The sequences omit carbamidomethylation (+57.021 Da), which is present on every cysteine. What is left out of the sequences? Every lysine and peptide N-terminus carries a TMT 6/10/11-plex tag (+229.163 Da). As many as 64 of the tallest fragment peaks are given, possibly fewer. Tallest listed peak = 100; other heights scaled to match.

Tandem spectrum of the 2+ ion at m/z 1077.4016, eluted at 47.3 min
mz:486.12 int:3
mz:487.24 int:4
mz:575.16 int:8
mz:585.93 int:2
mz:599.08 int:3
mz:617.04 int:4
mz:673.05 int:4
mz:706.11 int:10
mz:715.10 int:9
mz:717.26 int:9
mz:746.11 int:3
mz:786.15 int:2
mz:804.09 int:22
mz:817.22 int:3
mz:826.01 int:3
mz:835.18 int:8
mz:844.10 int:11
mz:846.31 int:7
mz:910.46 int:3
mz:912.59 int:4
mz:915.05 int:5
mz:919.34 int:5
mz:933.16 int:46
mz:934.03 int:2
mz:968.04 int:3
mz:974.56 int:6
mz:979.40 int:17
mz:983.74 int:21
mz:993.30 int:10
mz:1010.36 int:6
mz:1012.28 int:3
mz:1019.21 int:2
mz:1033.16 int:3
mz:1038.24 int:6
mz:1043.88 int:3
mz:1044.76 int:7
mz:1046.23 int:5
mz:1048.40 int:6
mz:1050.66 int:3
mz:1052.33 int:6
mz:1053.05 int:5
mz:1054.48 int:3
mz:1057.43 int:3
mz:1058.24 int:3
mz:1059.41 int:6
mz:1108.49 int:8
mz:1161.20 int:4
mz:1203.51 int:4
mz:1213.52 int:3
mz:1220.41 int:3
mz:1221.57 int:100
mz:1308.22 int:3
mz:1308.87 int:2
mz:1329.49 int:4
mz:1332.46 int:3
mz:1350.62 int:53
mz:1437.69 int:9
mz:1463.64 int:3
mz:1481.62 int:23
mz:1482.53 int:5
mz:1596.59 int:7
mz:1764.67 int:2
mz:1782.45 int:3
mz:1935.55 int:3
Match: AADTEEM[Oxidation]DIEMDS[Phospho]GDEA (0.99)
Chemical formula: C78[13C]4H130N18[15N]O42PS2
Theoretical neutral mass: 2152.7904 Da
Precursor mass error: -0.8 ppm
Intensity explained: 68%
Bonds covered: 11 of 16
Protein's organism: Homo sapiens
Explained peaks:
mz:486.12 int:3 none
mz:487.24 int:4 b3
mz:575.16 int:8 y6-H3PO4
mz:585.93 int:2 none
mz:599.08 int:3 none
mz:617.04 int:4 none
mz:673.05 int:4 y6
mz:706.11 int:10 y7-H3PO4
mz:715.10 int:9 none
mz:717.26 int:9 b5
mz:746.11 int:3 none
mz:786.15 int:2 y7-H2O
mz:804.09 int:22 y7
mz:817.22 int:3 none
mz:826.01 int:3 none
mz:835.18 int:8 y8-H3PO4
mz:844.10 int:11 none
mz:846.31 int:7 b6
mz:910.46 int:3 none
mz:912.59 int:4 none
mz:915.05 int:5 y8-H2O
mz:919.34 int:5 none
mz:933.16 int:46 y8
mz:934.03 int:2 y8 13C
mz:968.04 int:3 none
mz:974.56 int:6 none
mz:979.40 int:17 none
mz:983.74 int:21 none
mz:993.30 int:10 b7
mz:1010.36 int:6 none
mz:1012.28 int:3 none
mz:1019.21 int:2 none
mz:1033.16 int:3 none
mz:1038.24 int:6 none
mz:1043.88 int:3 none
mz:1044.76 int:7 none
mz:1046.23 int:5 y9
mz:1048.40 int:6 none
mz:1050.66 int:3 none
mz:1052.33 int:6 none
mz:1053.05 int:5 none
mz:1054.48 int:3 none
mz:1057.43 int:3 none
mz:1058.24 int:3 none
mz:1059.41 int:6 none
mz:1108.49 int:8 b8
mz:1161.20 int:4 y10
mz:1203.51 int:4 b9-H2O
mz:1213.52 int:3 none
mz:1220.41 int:3 none
mz:1221.57 int:100 b9
mz:1308.22 int:3 y11
mz:1308.87 int:2 none
mz:1329.49 int:4 none
mz:1332.46 int:3 b10-H2O
mz:1350.62 int:53 b10
mz:1437.69 int:9 y12
mz:1463.64 int:3 b11-H2O
mz:1481.62 int:23 b11
mz:1482.53 int:5 b11 13C
mz:1596.59 int:7 b12
mz:1764.67 int:2 none
mz:1782.45 int:3 y15
mz:1935.55 int:3 b15

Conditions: The sample comes from Homo sapiens. Experimental condition: strain: HEK293T; material: cells; extract: phosphopeptide enrichment (Fe-NTA); fraction: 1. Protein digestion was performed with trypsin. Instrument: Orbitrap Fusion Lumos; fragmentation: CID. Expect fragment mass errors of up to 0.5 m/z.